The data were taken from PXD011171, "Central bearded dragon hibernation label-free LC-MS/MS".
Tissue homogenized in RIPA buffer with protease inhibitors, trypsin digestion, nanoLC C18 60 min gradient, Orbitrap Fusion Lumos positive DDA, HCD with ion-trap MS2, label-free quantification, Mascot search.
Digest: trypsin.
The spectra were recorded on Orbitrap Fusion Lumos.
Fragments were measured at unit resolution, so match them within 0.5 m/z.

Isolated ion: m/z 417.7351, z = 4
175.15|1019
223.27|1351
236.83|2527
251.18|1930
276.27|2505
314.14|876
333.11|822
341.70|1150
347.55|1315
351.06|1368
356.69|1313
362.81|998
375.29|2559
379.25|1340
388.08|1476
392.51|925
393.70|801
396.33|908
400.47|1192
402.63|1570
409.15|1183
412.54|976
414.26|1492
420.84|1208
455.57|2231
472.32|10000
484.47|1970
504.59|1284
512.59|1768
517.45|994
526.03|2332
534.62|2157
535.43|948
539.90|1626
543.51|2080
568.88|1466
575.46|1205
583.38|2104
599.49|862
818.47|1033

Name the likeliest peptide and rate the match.
- HLYKEKPATQPVTR (0.99)

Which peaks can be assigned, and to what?
  175.15 y1+
  223.27 a2+
  236.83 y4++
  251.18 b2+
  276.27 y2+
  375.29 y3+
  400.47 b6++
  414.26 b3+
  472.32 y4+
  484.47 b8++
  583.38 y5-NH3+